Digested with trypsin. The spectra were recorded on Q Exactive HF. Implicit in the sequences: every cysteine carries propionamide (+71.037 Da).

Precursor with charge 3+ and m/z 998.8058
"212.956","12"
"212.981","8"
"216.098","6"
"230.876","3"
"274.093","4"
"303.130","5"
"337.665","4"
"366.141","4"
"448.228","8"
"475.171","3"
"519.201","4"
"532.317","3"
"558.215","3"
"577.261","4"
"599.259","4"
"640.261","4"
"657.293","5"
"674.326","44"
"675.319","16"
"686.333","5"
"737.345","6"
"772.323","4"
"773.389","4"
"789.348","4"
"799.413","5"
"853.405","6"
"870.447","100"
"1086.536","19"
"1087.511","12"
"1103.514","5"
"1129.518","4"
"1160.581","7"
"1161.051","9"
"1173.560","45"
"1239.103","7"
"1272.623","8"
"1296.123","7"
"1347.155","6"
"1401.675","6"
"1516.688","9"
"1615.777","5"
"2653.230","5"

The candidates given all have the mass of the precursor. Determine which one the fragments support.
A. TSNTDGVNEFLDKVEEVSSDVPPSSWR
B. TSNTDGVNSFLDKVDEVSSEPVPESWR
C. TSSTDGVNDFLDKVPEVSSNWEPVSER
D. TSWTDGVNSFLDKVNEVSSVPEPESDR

Option B: TSNTDGVNSFLDKVDEVSSEPVPESWR.

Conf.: 98%
Peak labels:
m/z 448.228: y3
m/z 674.326: y5
m/z 337.665: y5 2+
m/z 773.389: y6
m/z 870.447: y7
m/z 1086.536: y9
m/z 1173.560: y10
m/z 1272.623: y11
m/z 1401.675: y12
m/z 1516.688: y13
m/z 1615.777: y14
m/z 1160.581: y20 2+
m/z 1296.123: y23 2+
m/z 303.130: b3
m/z 519.201: b5
m/z 789.348: b8
m/z 1161.051: b22 2+
m/z 853.405: y7-NH3
m/z 558.215: b6-H2O
m/z 657.293: b7-H2O
m/z 772.323: b8-NH3
m/z 216.098: int(NT)